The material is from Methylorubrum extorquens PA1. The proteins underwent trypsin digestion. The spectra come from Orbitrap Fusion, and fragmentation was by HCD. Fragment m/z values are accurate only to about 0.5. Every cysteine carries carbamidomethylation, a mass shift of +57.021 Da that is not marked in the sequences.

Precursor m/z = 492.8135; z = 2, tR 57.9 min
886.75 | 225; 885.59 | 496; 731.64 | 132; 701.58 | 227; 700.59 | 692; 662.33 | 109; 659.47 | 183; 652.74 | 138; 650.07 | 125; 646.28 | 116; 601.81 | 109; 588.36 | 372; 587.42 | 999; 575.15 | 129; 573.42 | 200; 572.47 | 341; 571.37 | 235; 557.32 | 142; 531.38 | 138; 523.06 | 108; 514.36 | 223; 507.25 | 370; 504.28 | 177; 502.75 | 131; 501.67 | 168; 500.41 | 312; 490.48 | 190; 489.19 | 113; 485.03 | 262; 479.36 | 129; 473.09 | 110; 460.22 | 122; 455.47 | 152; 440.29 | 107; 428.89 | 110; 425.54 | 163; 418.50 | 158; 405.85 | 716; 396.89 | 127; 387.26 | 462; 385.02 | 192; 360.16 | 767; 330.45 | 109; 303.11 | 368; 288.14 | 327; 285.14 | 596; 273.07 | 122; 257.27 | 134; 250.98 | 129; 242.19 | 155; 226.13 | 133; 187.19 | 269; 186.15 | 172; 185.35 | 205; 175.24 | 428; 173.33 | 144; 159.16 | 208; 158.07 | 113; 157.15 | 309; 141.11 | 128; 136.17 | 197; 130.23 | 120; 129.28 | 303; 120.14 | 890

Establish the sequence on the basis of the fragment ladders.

The precursor sits at m/z 492.8135 with charge 2+, so the neutral mass is 983.612 Da.

y ions: C-terminus first, starting mass water plus a proton (19.018):
y1 175.24: +156.22 = R
y2 288.14: +112.90 = L/I
y3 387.26: +99.12 = V
y4 500.41: +113.15 = L/I
y5 587.42: +87.01 = S
y6 700.59: +113.17 = L/I
y8 885.59: +185.00 = a gap that may be A + N, or G + K/Q (this step gives no order)
What remains between the final y ion and the whole peptide (MH+)? 99.03 = V

b series read N-terminus first; origin at a proton (1.007):
b 157.15: +156.14 = a gap that may be R, or G + V (this step gives no order)
b 285.14: +127.99 = K/Q

The complement of y 885.59 lies 57.11 from b 157.15: G

VGQLSLVLR matches; calculated mass 983.613 Da. The masses do not tell L from I or K from Q, so that choice is not read from the ladders.

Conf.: confident
Peaks accounted for: 129.28 [a2]; 157.15 [b2]; 175.24 [y1]; 257.27 [a3]; 285.14 [b3]; 288.14 [y2]; 387.26 [y3]; 500.41 [y4]; 587.42 [y5]; 588.36 [y5 isotope]; 700.59 [y6]; 701.58 [y6 isotope]; 885.59 [y8]; 886.75 [y8 isotope]